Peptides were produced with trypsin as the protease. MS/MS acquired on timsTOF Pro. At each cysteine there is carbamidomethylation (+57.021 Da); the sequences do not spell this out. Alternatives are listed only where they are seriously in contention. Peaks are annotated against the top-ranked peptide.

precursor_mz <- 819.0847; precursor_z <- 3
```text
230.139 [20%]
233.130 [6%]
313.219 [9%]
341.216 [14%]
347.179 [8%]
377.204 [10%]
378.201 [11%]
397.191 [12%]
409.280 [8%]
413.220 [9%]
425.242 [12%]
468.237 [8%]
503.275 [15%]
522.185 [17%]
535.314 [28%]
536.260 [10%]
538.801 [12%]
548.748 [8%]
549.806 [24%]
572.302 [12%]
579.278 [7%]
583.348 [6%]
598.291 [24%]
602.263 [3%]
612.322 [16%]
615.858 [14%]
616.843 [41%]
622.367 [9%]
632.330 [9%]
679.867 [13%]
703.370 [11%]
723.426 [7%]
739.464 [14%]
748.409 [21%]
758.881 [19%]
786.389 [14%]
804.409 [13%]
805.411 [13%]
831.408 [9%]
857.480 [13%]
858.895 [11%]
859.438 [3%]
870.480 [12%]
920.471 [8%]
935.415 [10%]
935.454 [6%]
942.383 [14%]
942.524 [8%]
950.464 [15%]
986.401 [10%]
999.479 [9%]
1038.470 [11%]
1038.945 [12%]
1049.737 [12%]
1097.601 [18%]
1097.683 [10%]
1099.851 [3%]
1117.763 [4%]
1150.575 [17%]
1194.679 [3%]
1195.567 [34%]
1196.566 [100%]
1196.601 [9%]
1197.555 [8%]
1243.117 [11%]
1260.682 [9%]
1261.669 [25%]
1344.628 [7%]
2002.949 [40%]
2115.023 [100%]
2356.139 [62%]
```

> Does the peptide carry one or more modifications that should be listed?
No.

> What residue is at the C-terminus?
It is lysine (K).

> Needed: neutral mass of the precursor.
Evaluating 3 × (m/z − 1.00728) gives 2454.232 Da.

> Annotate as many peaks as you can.
341.216 = b4+; 468.237 = y8++; 503.275 = y4+; 583.348 = b6+; 598.291 = y10++; 632.330 = y5+; 703.370 = y6+; 786.389 = y7-H2O+; 804.409 = y7+; 805.411 = y7+ M+1; 858.895 = y14++; 935.454 = y8+; 1097.601 = b10+; 1195.567 = y10+; 1260.682 = b11+; 2115.023 = y17+; 2356.139 = y20+

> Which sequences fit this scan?
VGAIIERPNFYPYMTAEENLK - very high

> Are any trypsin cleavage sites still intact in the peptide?
No, none.

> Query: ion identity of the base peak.
The identity of the m/z 2115.023 peak is y17+: the last 17 residues (IERPNFYPYMTAEENLK), charge 1+.